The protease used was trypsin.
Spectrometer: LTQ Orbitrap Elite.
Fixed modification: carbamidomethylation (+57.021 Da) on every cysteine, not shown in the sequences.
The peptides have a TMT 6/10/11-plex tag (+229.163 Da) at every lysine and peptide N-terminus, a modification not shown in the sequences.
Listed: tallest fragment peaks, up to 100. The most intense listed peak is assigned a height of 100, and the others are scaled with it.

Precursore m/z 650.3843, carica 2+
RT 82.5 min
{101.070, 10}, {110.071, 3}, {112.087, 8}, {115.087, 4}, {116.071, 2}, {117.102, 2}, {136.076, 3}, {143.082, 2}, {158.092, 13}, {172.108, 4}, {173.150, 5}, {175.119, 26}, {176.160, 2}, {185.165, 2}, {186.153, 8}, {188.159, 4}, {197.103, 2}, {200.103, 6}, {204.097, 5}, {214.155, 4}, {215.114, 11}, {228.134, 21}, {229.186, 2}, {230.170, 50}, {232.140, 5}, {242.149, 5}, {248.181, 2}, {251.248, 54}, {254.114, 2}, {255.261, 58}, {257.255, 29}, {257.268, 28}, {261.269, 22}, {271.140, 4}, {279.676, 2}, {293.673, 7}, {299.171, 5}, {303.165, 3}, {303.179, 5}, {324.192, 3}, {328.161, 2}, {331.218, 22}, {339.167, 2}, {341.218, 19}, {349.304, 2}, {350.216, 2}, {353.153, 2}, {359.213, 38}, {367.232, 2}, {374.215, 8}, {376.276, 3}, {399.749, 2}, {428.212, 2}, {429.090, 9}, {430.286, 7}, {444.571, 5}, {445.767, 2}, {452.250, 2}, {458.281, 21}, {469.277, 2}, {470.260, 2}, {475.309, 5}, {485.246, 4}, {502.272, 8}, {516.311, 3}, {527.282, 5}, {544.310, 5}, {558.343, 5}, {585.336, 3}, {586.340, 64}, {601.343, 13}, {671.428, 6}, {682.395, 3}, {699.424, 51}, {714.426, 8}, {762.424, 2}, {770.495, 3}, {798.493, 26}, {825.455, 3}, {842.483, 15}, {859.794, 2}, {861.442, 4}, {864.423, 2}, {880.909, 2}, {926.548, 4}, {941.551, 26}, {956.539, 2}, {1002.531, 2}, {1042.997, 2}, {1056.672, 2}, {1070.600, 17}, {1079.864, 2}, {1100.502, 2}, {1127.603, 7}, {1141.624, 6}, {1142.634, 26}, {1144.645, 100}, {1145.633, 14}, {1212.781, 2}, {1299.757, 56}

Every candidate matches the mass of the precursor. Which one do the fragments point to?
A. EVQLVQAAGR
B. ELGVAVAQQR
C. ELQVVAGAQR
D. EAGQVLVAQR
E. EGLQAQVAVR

Candidate A. Matched b and y fragment ions: 15 for A, 8 for B, 10 for C, 6 for D and 3 for E.

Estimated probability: 99%
Assignments: 175.12 y1 | 232.14 y2 | 303.18 y3 | 374.22 y4 | 502.27 y5 | 601.34 y6 | 714.43 y7 | 842.48 y8 | 941.55 y9 | 359.21 b1 | 458.28 b2 | 586.34 b3 | 699.42 b4 | 798.49 b5 | 926.55 b6 | 158.09 y1-NH3 | 215.11 y2-NH3 | 485.25 y5-NH3 | 825.46 y8-NH3 | 682.40 b4-NH3 | 331.22 a1 | 430.29 a2 | 558.34 a3 | 671.43 a4 | 770.50 a5 | 1299.76 precursor | 200.10 AAG internal | 271.14 QAA internal | 299.17 VQA internal | 328.16 QAAG internal | 341.22 VQL internal | 469.28 QLVQ internal | 101.07 imm(Q) | 112.09 imm(R-NH3) | 230.17 tag ion